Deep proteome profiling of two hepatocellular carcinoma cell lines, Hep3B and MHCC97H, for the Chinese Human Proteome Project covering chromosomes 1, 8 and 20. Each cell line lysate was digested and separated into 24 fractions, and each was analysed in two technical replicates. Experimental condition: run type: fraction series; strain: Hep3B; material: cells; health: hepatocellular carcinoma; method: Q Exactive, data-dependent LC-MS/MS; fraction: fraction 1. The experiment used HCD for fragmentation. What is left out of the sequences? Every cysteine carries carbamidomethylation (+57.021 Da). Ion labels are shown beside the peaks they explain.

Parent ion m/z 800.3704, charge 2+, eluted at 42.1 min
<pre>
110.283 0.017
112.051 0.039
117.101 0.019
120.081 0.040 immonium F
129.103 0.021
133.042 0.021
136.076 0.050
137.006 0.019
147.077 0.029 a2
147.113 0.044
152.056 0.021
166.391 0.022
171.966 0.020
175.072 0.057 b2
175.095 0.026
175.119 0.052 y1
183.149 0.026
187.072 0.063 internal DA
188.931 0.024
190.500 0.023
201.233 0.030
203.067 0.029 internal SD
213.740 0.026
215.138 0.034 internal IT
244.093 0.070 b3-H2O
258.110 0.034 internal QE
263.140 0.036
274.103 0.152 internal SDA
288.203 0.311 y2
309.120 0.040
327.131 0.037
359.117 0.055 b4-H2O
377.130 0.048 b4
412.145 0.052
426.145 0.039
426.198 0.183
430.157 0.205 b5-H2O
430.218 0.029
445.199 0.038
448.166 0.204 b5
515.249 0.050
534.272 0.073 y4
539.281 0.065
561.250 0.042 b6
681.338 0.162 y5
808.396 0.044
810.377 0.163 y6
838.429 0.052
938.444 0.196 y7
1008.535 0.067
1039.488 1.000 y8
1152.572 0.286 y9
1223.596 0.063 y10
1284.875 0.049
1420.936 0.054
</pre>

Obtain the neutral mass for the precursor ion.
Neutral mass = 2 × (m/z − 1.00728) = 1598.726 Da.

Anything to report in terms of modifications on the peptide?
The answer is no.

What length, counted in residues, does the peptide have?
Residue count: 14.

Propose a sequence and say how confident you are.
1. SSSDAITQEFMDLR (almost certain)

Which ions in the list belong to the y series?
y1, y2, y4, y5, y6, y7, y8, y9 and y10.

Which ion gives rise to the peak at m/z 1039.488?
Ion: y8. m/z: 1039.488. Corresponds to the last 8 residues (TQEFMDLR), charge 1+.